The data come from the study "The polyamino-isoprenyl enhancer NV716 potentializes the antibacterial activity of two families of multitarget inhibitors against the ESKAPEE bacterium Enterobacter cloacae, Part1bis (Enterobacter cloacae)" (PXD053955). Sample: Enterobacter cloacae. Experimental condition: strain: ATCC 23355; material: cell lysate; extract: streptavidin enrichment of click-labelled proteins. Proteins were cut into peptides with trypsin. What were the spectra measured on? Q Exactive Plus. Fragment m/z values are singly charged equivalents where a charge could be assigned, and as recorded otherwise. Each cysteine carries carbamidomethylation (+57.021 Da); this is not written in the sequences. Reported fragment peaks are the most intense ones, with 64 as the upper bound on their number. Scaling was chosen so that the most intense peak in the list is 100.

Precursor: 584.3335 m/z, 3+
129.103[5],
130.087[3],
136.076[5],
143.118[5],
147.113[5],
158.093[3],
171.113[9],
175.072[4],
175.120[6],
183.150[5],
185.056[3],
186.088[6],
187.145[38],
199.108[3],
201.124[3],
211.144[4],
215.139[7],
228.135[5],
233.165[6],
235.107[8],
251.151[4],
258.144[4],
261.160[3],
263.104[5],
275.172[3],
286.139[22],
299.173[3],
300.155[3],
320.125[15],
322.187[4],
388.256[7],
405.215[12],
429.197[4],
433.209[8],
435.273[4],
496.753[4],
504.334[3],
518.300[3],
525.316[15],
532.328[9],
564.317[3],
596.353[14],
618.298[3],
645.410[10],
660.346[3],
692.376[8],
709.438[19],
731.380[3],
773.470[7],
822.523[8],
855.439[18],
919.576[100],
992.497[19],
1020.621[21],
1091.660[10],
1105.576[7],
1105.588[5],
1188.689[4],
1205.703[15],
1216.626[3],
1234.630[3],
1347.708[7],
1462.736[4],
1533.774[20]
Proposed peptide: IGDFINATPLLAHLQK
Probability correct: 99%
Modified residues: none; Formula: C81H131N21O22; Calculated mass: 1749.9778 Da; Protein: Glycosyltransferase family 9 protein (HWQ14_04145, A0A7H8UAQ2); Residues: 35-50; Protein's organism: Enterobacter cloacae; Precursor neutral mass: 1749.979 Da; Residues the ladder does not order: I1-G2
Peak labels:
ion	m/z
y8	919.58
b3	286.14
y9	1020.62
y6	709.44
y11	1205.70
int. GDF	320.13
y4	525.32
y5	596.35
a4	405.22
y10	1091.66
int. PLLAHL	645.41
b2	171.11
int. PLLAH	532.33
b4	433.21
y7	822.52
int. DF-CO	235.11
y3	388.26
int. NA	186.09
int. FI-CO	233.17
int. PL-CO	183.15
int. IN	228.14
a2	143.12
y1-H2O	129.10
int. DF	263.10
y1	147.11
int. PL	211.14
int. HL	251.15
int. LAH	322.19
int. LLAH	435.27
a3	258.14
y1-NH3	130.09
y2	275.17
int. NA-CO	158.09
int. INA	299.17
b7	731.38
int. FI	261.16
int. TP	199.11